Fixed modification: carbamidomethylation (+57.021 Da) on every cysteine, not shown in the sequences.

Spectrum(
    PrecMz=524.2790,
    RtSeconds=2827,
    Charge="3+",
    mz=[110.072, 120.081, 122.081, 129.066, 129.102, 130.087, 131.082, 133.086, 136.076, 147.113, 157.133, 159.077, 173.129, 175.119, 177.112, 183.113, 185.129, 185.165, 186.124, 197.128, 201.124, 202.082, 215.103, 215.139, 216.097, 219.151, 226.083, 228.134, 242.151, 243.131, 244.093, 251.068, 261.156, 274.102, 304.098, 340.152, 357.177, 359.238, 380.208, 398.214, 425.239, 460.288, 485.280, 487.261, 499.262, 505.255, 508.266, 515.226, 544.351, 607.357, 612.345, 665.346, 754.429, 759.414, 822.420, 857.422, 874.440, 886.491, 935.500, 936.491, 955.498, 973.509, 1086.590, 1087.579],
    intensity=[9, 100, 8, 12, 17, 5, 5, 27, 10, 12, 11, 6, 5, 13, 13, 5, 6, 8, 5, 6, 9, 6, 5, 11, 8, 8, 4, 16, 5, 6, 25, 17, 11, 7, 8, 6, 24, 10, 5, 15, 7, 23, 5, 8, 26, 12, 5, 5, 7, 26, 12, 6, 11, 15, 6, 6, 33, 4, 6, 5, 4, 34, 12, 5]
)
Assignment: GALNEIVDFITHNK
How sure: 0.99
PTMs: none
Formula: C70H111N19O22
Explained intensity: 60%
Cleavages seen: 11 of 13
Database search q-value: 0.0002
Measured neutral mass: 1569.815 Da
Order not fixed by the main ion series: G1-A2, N4-E5
Annotated peaks: 110.072 Imm-H; 120.081 Imm-F; 129.066 b2; 129.102 y1-H2O; 130.087 y1-NH3; 131.082 y2++; 147.113 y1; 157.133 AL-CO internal; 185.129 AL internal; 197.128 IT-H2O internal; 215.103 VD internal; 215.139 IT internal; 216.097 NE-CO internal; 226.083 NE-H2O internal; 228.134 LN internal; 242.151 b3; 244.093 NE internal; 261.156 y2; 357.177 LNE internal; 380.208 y6++; 398.214 y3; 487.261 y8++; 499.262 y4; 612.345 y5; 665.346 y11++; 759.414 y6; 857.422 y7-NH3; 874.440 y7; 955.498 y8-H2O; 973.509 y8; 1086.590 y9
Looks chimeric with: ASINVEEAFFTLAR, 3+, precursor 523.28. Ions: 159.077 b2; 175.119 y1; 359.238 y3; 460.288 y4; 607.357 y5; 754.429 y6

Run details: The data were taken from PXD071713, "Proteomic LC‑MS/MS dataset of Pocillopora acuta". Sample organism: Pocillopora acuta. Pools of 10 larvae extracted with TFA and neutralised with Tris, reduced (TCEP), alkylated (chloroacetamide), trypsin-digested and C18-desalted. NanoLC on CSH C18 with a 45 min gradient, Q Exactive HF, positive ESI, Top20 DDA. Recorded for this sample: material: whole larvae (pool of 10); time: stage 4 settler. Digest: trypsin. Acquisition details: instrument Q Exactive HF, fragmentation HCD.